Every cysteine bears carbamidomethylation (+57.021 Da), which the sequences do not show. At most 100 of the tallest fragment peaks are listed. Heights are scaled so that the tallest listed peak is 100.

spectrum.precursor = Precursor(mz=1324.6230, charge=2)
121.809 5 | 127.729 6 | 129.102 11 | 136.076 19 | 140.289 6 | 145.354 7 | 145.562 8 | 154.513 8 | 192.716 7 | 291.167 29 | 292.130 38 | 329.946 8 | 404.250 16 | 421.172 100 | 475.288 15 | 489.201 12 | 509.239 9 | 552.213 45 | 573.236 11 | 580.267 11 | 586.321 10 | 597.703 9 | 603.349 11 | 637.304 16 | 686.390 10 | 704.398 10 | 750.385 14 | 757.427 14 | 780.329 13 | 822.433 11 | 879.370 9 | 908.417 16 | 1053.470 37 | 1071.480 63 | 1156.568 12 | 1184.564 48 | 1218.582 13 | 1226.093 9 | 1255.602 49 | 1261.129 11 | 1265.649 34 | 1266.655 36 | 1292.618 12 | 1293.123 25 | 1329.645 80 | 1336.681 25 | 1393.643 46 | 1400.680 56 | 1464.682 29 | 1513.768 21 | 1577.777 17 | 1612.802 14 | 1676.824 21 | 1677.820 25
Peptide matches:
* YQEMIDKYIAPEM[+15.9949]QAAM[+15.9949]QAIGSK [99%]
Molecular formula: C114H182N28O38S3 | Calculated mass: 2647.2332 Da | Matched intensity: 75% | Cleavages seen: 13 of 22 | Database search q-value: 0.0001
Fragment matches: 129.102: y1-H2O | 136.076: Y immonium | 291.167: y3 | 292.130: b2 | 404.250: y4 | 421.172: b3 | 475.288: y5 | 489.201: internal-EMID | 552.213: b4 | 573.236: internal-PEM[+15.9949]QA | 586.321: y6-NH3 | 603.349: y6 | 750.385: y7 | 780.329: b6 | 908.417: b7 | 1053.470: b8-H2O | 1071.480: b8 | 1156.568: a9 | 1184.564: b9 | 1255.602: b10 | 1292.618: parent-CH4SO++ | 1293.123: parent-CH4SO++ isotope | 1329.645: y13-CH4SO | 1393.643: y13 | 1400.680: y14-CH4SO | 1464.682: y14 | 1513.768: y15-CH4SO | 1577.777: y15 | 1676.824: y16-CH4SO | 1677.820: y16-CH4SO isotope

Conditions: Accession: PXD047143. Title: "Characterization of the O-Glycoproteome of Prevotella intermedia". The biological material was derived from Prevotella intermedia ATCC 25611 = DSM 20706. Sample details: strain: ATCC 25611. The digesting enzyme was trypsin. MS instrument: Orbitrap Fusion Lumos.